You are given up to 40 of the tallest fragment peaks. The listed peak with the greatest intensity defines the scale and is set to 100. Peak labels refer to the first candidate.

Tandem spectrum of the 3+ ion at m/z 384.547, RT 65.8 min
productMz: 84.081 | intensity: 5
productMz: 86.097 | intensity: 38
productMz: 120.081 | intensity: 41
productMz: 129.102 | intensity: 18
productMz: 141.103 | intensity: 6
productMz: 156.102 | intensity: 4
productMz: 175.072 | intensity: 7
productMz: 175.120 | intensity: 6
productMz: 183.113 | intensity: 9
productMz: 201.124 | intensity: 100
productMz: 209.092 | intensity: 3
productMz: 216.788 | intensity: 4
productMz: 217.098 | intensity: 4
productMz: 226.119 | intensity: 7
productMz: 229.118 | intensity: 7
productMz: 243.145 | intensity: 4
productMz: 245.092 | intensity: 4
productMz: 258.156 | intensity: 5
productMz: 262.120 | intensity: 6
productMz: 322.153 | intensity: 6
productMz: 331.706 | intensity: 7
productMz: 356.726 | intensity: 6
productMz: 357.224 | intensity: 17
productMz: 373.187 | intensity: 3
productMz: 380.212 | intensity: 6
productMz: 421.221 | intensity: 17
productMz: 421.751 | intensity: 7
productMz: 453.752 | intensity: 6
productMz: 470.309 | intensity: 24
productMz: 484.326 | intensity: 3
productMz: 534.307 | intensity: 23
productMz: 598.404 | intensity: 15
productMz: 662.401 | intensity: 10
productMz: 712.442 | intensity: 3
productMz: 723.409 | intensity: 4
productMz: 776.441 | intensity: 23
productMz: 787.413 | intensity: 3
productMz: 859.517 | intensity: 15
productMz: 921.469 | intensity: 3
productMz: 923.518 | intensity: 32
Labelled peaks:
- 84.08: immonium K-NH3
- 86.10: immonium L/I
- 120.08: immonium F
- 175.12: y1
- 201.12: a2
- 229.12: b2
- 243.15: internal-NK
- 258.16: y2-CH4SO
- 262.12: internal-FN
- 322.15: y2
- 331.71: y5++
- 357.22: y3-CH4SO
- 380.21: y6-NH3++
- 421.22: y3
- 453.75: y7-NH3++
- 470.31: y4-CH4SO
- 534.31: y4
- 598.40: y5-CH4SO
- 662.40: y5
- 712.44: y6-CH4SO
- 776.44: y6
- 859.52: y7-CH4SO
- 923.52: y7
Match: DLFNKLVM[+15.9949]R, probability 99%
PTMs: oxidation on M8
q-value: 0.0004
Precursor neutral mass: 1150.619 Da

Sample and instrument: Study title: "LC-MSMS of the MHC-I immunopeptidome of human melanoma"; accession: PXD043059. The sample was sourced from Homo sapiens. Experimental condition: extract: MHC class I immunoprecipitated peptides. Proteolytic digestion was not part of the sample preparation. Spectra from orbitrap.